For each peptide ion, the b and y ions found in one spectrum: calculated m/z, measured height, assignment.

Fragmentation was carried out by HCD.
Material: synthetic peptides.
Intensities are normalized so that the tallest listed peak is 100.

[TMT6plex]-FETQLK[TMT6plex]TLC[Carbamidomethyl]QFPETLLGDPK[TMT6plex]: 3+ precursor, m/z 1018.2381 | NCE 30
377.239 2 b1
473.328 100 y2
506.281 4 b2
588.355 2 y3
599.848 2 y9++
603.368 4 b6++
645.377 10 y4
653.892 4 b7++
710.434 6 b8++
735.387 2 b4
758.461 6 y5
790.450 6 b9++
848.472 2 b5
854.479 20 b10++
871.545 4 y6
928.013 34 b11++
972.593 2 y7
1041.061 6 b13++
1091.585 8 b14++
1148.127 8 b15++
1198.688 18 y9
1204.669 8 b16++
1290.693 44 b18++
1345.756 4 y10
1419.861 2 b8
1707.950 2 b10
1855.019 4 b11

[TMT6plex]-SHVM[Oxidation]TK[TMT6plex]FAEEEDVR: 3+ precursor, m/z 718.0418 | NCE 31
175.119 8 y1
274.187 100 y2
676.356 8 y9++
817.934 4 b10++
939.969 64 b12++

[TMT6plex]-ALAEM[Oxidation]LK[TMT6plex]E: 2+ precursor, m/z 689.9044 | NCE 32
301.207 100 b1
414.291 77 b2
485.328 52 b3
505.318 29 y2
614.371 58 b4
616.378 97 b7++
618.402 26 y3
761.406 16 b5
765.438 16 y4
874.491 10 b6
894.480 16 y5
965.518 29 y6
1078.602 19 y7

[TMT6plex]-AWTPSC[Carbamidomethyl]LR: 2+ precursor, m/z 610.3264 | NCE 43
175.119 100 y1
288.203 17 y2
301.207 99 b1
316.663 1 y5++
448.234 8 y3
487.287 59 b2
535.266 4 y4
588.334 86 b3
632.318 39 y5
733.366 10 y6
772.419 13 b5
919.445 13 y7
932.450 5 b6

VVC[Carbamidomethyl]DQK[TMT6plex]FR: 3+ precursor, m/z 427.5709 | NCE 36
175.119 56 y1
199.144 6 b2
322.187 5 y2
340.226 3 y3++
404.256 35 y4++
461.769 17 y5++
541.784 100 y6++
553.797 1 b7++
591.319 49 y7++
807.504 1 y4
922.531 2 y5

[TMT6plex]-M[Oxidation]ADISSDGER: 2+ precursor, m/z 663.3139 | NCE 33
175.119 30 y1
304.162 1 y2
361.183 100 y3
377.206 7 b1
382.183 1 y7++
448.243 2 b2
563.270 15 b3
650.274 3 y6
676.354 6 b4
763.358 36 y7
850.418 1 b6
878.385 3 y8
949.422 10 y9
965.445 18 b7
1151.509 4 b9

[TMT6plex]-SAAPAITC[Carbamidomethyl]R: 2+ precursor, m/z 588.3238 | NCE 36
175.119 43 y1
317.202 28 b1
335.150 8 y2
359.189 1 y6++
388.239 41 b2
436.197 8 y3
459.276 84 b3
549.281 5 y4
556.329 9 b4
620.318 5 y5
627.366 100 b5
717.371 46 y6
740.450 35 b6
788.408 19 y7
841.498 14 b7
859.445 24 y8

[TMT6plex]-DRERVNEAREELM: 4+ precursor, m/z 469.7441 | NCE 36
150.058 78 y1
251.153 7 b2++
262.819 9 b4+++
263.142 7 y2
315.674 4 b3++
333.856 4 b6+++
345.197 25 b1
376.870 7 b7+++
393.725 5 b4++
400.549 5 b8+++
443.259 5 b5++
452.583 9 b9+++
459.226 2 y11+++
495.597 15 b10+++
511.260 18 y12+++
538.611 100 b11+++
564.802 13 b7++
576.306 22 b12+++
600.320 5 b8++
677.329 4 y5
688.335 4 y11++
748.366 5 y6
991.451 2 y8

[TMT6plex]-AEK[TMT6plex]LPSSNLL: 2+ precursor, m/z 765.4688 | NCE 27
245.186 2 y2
301.207 5 b1
430.250 8 b2
499.326 3 b5++
542.842 8 b6++
586.358 10 b7++
630.346 14 y6
643.379 55 b8++
699.922 100 b9++
743.430 5 y7
787.508 6 b3
900.592 12 b4
1100.688 2 y8
1229.730 2 y9

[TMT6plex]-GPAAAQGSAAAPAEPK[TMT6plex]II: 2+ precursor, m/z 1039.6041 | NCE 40
287.192 30 b1
384.244 6 b2
455.282 37 b3
526.319 64 b4
597.356 37 b5
602.444 8 y3
699.497 100 y4
725.414 24 b6
782.436 12 b7
828.539 7 y5
869.468 19 b8
899.576 2 y6
917.515 5 b16++
940.505 22 b9
996.629 23 y7
1011.542 32 b10
1067.666 5 y8
1082.579 24 b11
1138.703 2 y9
1209.740 1 y10
1250.669 4 b13
1353.794 2 y12
1379.712 4 b14